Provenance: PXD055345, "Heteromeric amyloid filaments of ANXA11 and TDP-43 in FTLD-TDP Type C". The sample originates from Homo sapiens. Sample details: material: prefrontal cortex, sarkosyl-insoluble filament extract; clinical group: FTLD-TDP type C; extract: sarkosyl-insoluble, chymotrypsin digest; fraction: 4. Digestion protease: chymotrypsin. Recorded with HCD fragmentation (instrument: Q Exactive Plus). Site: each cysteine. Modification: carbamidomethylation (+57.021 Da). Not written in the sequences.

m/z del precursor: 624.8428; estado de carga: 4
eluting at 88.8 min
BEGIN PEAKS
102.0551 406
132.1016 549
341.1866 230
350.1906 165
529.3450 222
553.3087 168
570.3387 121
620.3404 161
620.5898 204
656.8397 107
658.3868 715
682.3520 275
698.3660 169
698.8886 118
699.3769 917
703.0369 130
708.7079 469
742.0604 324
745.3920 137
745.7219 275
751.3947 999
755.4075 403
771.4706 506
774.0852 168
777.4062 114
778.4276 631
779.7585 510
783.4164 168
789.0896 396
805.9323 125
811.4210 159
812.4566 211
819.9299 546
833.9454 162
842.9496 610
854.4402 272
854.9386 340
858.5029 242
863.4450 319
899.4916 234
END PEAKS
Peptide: QARTIEIEGLRGANESLERQIL (99%)
Elemental formula: C105H182N34O36
Calculated mass: 2495.3456 Da
Matched intensity: 82%
Bonds covered: 12 of 21
Organism: Homo sapiens
Precursor neutral mass: 2495.342 Da
Residues the ladder does not order: Q1-I5, G9-N14
Identified fragments:
- b(20)^3, 751.3947
- b(6), 699.3769
- y(5), 658.3868
- y(14)^2, 778.4276
- y(15)^2, 842.9496
- y(1), 132.1016
- b(15)^2, 819.9299
- y(6), 771.4706
- b(19)^3, 708.7079
- Imm-E, 102.0551
- b(14)^2, 755.4075
- b(21)^3, 789.0896
- b(16)-17^2, 854.9386
- b(16)^2, 863.4450
- b(6)-17, 682.3520
- b(16)-18^2, 854.4402
- y(7), 858.5029
- y(16)^2, 899.4916
- b(6)-18^2, 341.1866
- y(4), 529.3450
- b(7), 812.4566
- parent-17^4, 620.5898
- b(5)-17, 553.3087
- b(6)^2, 350.1906
- y(15)-18^2, 833.9454
- parent-18^4, 620.3404
- b(15)-17^2, 811.4210
- b(5), 570.3387